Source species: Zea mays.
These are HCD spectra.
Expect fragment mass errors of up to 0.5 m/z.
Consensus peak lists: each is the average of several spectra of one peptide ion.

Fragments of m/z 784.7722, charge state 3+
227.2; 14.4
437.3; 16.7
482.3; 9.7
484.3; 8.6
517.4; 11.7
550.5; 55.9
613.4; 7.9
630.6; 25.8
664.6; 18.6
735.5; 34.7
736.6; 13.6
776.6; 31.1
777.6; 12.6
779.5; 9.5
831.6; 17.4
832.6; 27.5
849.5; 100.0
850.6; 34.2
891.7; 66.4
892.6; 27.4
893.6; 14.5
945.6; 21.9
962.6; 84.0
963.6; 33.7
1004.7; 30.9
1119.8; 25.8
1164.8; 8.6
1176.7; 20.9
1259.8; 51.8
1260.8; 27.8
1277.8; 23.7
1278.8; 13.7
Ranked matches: {"LISHVILDLDGTLLNTDSVVSK": "near certain, 99%"}
PTMs: none | Theoretical neutral mass: 2351.2948 Da | Matched intensity: 90% | Bond coverage: 10 of 21 | Residues whose order the peaks leave open: S3-V5, G11-T12, T16-K22
Assigned peaks: 735.5 (y7); 849.5 (y8); 962.6 (y9); 227.2 (b2); 550.5 (b5); 776.6 (b7); 891.7 (b8); 1004.7 (b9); 1119.8 (b10); 1277.8 (b12); 831.6 (y8-H2O); 832.6 (y8-NH3); 945.6 (y9-NH3); 437.3 (b8-H2O^2); 1259.8 (b12-H2O); 630.6 (b12-H2O^2); 1176.7 (y11 or b11); 736.6 (y7+i); 777.6 (b7+i); 850.6 (y8+i); 892.6 (b8+i); 963.6 (y9+i); 1260.8 (b12-H2O+i); 1278.8 (b12+i)